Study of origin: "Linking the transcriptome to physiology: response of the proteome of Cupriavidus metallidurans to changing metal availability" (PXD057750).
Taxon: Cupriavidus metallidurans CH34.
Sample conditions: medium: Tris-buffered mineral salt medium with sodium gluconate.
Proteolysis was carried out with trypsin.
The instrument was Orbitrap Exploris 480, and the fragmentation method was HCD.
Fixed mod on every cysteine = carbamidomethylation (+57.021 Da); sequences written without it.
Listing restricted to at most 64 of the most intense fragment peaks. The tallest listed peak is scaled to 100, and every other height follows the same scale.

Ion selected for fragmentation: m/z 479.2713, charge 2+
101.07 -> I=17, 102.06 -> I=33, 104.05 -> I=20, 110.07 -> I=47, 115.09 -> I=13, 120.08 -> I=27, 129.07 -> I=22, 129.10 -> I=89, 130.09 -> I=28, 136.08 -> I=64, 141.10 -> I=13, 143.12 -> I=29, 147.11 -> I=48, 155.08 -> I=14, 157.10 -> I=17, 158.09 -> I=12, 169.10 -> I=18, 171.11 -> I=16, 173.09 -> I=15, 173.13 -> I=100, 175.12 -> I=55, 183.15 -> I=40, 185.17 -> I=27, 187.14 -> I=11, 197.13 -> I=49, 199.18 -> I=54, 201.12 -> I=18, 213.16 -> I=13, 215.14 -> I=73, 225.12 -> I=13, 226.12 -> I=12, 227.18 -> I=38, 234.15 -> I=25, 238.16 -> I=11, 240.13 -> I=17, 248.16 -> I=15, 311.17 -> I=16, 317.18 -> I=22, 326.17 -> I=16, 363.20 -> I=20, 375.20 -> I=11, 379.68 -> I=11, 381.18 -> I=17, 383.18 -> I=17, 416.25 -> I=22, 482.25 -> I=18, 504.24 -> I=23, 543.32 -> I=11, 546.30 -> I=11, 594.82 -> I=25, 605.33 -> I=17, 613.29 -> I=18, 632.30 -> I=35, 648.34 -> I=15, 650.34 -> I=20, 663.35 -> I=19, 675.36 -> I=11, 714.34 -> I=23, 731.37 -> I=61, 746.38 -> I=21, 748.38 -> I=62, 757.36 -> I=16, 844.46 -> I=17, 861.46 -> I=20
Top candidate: LLVQEAER - 99%
Error: -1.1 ppm
Explained intensity: 22%
Bonds covered: 6 of 7
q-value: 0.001
Taxon: Cupriavidus metallidurans
Stretches of unproven order: A6-E7
Peaks accounted for: y(6) = 731.37; y(1) = 175.12; a(2) = 199.18; b(2) = 227.18; y(5) = 632.30; imm(E) = 102.06; y(6)-NH3 = 714.34; y(4) = 504.24; imm(Q) = 101.07; y(7) = 844.46; y(1)-NH3 = 158.09; y(3) = 375.20